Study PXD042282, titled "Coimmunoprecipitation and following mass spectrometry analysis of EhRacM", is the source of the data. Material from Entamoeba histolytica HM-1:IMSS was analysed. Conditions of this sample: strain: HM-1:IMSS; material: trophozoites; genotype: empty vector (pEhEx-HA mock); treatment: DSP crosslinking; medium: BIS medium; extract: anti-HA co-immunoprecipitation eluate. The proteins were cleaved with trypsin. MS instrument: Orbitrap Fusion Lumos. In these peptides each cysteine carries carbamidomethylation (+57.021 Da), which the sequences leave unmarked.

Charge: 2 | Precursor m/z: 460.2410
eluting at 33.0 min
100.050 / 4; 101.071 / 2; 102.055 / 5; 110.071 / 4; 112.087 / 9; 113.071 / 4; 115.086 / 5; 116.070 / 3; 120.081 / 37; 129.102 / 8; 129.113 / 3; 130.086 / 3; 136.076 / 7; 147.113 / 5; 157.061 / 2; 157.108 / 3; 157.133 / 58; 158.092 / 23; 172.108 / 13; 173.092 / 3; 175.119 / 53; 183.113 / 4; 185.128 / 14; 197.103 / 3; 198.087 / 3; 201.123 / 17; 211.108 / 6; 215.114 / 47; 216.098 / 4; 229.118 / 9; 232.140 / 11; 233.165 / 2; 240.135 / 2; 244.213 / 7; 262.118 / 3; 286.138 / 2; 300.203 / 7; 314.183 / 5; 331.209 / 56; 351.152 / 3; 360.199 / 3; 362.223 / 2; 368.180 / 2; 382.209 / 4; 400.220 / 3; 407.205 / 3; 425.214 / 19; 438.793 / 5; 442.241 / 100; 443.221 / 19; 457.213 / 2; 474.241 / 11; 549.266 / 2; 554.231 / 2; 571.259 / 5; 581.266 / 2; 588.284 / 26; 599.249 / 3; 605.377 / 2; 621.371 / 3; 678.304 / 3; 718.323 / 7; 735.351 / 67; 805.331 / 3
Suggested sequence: AIFNNNAR (confidence 99%)
PTMs: none
Molecular formula: C39H62N14O12
Theoretical neutral mass: 918.4672 Da
Error: +0.3 ppm
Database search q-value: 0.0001
Protein: Cysteine proteinase, putative (EHI_168240, A0A8U0WQ39)
Neutral mass: 918.467 Da
Marked peaks:
735.35: y6
157.13: a2
175.12: y1
120.08: Imm-F
588.28: y5
158.09: y1-NH3
185.13: b2
474.24: y4
112.09: Imm-R-NH3
718.32: y6-NH3
571.26: y5-NH3
314.18: b3-H2O
157.11: y1-H2O
360.20: y3
129.11: Imm-R
262.12: int(FN)
457.21: y4-NH3
368.18: y6++